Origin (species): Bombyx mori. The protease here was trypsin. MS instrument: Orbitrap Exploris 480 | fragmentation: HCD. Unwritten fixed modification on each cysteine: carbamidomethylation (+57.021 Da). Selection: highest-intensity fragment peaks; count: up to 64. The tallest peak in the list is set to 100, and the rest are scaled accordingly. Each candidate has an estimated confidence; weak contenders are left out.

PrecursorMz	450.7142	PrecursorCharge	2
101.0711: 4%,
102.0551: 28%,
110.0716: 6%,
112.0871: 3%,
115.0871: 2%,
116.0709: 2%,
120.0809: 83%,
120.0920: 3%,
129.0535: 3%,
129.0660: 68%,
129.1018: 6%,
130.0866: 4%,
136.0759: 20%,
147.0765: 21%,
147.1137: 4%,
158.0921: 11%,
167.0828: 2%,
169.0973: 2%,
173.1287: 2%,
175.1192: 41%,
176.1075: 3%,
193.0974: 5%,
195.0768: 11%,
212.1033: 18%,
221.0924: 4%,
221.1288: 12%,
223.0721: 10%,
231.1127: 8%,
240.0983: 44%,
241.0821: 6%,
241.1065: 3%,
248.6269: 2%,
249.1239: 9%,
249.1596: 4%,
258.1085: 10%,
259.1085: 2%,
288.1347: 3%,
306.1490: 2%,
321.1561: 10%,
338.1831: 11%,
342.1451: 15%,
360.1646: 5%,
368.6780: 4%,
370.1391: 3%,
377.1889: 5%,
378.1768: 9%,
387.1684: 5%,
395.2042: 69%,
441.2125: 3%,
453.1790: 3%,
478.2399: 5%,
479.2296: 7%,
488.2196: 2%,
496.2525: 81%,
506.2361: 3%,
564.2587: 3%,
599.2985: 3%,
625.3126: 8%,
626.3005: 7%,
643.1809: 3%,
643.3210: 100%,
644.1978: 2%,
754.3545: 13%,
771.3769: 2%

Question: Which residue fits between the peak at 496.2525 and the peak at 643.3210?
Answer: Gap 147.0685: phenylalanine (F), residue mass 147.0684.

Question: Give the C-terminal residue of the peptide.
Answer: Arginine (R)

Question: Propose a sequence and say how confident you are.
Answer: EQFTGYR - secure

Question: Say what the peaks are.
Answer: 101.0711 = immonium Q; 102.0551 = a1; 112.0871 = immonium R-NH3; 120.0809 = immonium F; 136.0759 = immonium Y; 158.0921 = y1-NH3; 175.1192 = y1; 193.0974 = internal GY-CO; 221.0924 = internal GY; 221.1288 = internal FT-CO; 231.1127 = internal FT-H2O; 240.0983 = b2-H2O; 241.0821 = b2-NH3; 248.6269 = y4(2+); 249.1239 = internal FT; 258.1085 = b2; 321.1561 = y2-NH3; 338.1831 = y2; 378.1768 = y3-NH3; 387.1684 = b3-H2O; 395.2042 = y3; 478.2399 = y4-H2O; 479.2296 = y4-NH3; 488.2196 = b4-H2O; 496.2525 = y4; 625.3126 = y5-H2O; 626.3005 = y5-NH3; 643.3210 = y5; 754.3545 = y6-NH3; 771.3769 = y6

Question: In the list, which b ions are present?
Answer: b2.

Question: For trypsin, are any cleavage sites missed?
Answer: No, none.